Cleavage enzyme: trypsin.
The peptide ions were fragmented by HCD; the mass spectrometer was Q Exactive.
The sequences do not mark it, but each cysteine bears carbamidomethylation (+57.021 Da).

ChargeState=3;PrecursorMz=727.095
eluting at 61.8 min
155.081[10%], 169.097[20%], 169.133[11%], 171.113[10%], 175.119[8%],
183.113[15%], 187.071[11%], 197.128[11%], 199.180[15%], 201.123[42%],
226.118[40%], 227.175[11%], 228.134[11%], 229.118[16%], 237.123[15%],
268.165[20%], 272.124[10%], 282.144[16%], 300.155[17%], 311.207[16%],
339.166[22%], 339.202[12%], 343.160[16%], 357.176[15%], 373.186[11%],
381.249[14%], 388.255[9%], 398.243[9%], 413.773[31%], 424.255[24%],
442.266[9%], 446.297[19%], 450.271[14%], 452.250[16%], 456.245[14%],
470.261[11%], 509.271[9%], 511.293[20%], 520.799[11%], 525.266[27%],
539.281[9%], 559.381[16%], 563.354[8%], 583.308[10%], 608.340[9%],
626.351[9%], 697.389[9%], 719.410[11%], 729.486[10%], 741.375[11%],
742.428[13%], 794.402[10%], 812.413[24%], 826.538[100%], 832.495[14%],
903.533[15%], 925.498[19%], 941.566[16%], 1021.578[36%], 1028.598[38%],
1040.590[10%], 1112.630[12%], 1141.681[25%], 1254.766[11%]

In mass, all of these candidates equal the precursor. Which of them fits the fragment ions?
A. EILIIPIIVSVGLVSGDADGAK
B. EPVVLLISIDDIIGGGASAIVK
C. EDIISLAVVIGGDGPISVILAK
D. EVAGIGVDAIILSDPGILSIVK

Candidate D. b and y ions that find a matching peak: 0 for A, 1 for B, 0 for C and 17 for D.

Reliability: 0.99
Ions assigned: 155.081 [int. PG], 171.113 [int. VA], 187.071 [int. DA], 199.180 [int. II-CO], 201.123 [a2], 227.175 [int. II], 228.134 [int. VAG], 229.118 [b2], 268.165 [int. PGI], 272.124 [int. GVD], 282.144 [b3-H2O], 300.155 [b3], 339.166 [b4-H2O], 343.160 [int. GVDA], 357.176 [b4], 381.249 [int. PGIL], 413.773 [y8^2], 442.266 [a5], 446.297 [y4], 452.250 [b5-H2O], 470.261 [b5], 509.271 [b6-H2O], 559.381 [y5], 608.340 [b7-H2O], 626.351 [b7], 729.486 [y7], 741.375 [b8], 794.402 [b9-H2O], 812.413 [b9], 826.538 [y8], 903.533 [y18-NH3^2], 925.498 [b10], 941.566 [y9], 1028.598 [y10], 1141.681 [y11], 1254.766 [y12]